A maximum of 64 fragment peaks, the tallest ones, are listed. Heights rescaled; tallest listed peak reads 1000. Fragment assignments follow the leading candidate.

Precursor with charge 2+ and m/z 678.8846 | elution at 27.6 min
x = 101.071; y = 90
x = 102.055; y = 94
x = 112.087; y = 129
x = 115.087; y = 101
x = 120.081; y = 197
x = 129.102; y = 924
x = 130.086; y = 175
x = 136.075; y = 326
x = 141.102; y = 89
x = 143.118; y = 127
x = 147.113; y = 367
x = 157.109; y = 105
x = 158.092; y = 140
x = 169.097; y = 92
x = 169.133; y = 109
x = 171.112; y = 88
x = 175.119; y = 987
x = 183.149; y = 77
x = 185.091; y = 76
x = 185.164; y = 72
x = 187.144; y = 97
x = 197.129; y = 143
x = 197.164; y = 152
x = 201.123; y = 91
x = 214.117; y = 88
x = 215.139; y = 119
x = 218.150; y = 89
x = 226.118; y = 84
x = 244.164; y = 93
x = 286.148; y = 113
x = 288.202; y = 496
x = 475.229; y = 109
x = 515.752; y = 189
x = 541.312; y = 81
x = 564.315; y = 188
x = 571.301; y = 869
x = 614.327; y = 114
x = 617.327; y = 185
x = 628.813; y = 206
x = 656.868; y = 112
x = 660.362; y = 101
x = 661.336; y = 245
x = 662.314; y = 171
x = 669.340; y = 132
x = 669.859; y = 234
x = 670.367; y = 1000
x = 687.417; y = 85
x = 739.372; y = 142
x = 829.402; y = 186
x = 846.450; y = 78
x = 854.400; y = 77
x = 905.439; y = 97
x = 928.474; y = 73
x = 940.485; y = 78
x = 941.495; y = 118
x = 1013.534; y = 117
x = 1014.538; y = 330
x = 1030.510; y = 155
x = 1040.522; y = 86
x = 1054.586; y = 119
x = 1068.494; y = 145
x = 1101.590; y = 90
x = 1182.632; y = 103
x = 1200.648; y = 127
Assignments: y1 at 175.119, y6 at 687.417, y10 at 1101.590, y11 at 1200.648, b5 at 541.312, b9 at 941.495, b10 at 1054.586, b11 at 1182.632, y1-H2O at 157.109, y1-NH3 at 158.092, y2-NH3 at 286.148, y8-NH3 at 928.474, p-NH3++ at 670.367, Q immonium at 101.071, E immonium at 102.055, R-NH3 immonium at 112.087
Interpretation: RVVGEEIGTLQR, 99%
Modified residues: none
Molecular formula: C57H101N19O19
Monoisotopic mass: 1355.7521 Da
Error: +1.9 ppm
Matched intensity: 29%
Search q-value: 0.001
Measured neutral mass: 1355.755 Da

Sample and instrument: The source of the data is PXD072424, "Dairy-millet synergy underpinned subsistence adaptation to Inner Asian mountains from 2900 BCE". Sample details: organism: Homo sapiens; material: dental calculus; extract: EDTA demineralization, FASP tryptic digest. Digestion protease: trypsin. Spectra were acquired on Q Exactive HF.